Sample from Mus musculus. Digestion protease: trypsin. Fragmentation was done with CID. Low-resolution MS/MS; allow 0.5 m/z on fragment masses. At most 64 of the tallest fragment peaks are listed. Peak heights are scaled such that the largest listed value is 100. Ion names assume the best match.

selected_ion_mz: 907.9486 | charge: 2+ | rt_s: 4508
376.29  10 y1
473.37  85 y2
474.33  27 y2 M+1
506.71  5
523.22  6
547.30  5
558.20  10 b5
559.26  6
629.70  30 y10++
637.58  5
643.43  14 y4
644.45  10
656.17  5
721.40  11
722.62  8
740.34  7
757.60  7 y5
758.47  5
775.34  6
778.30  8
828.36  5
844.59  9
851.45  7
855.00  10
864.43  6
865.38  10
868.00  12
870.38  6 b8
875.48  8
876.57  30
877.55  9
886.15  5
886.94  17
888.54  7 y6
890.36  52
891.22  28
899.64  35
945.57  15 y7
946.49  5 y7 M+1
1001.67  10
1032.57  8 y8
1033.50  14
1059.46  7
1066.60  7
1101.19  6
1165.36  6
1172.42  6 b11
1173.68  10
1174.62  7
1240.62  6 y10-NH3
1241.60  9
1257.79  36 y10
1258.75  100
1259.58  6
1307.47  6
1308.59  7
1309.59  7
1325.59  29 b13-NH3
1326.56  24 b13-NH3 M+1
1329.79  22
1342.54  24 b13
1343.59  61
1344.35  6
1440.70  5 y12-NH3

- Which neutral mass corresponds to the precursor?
  1813.883 Da, the result of (m/z minus 1.00728) times 2.

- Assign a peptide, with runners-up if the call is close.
  NQDEAPQSGMNGLPK[+229.1629]
Est. probability: 0.99

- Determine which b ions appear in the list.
  b5, b8, b11 and b13.

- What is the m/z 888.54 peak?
  The annotation at m/z 888.54 is y6, which stands for the last 6 residues (MNGLPK), charge 1+.

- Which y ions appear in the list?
  y1, y2, y4, y5, y6, y7, y8 and y10.

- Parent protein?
  Sarcoplasmic/endoplasmic reticulum calcium ATPase regulator ARLN (Arln, Q99M08), residues 26 to 40.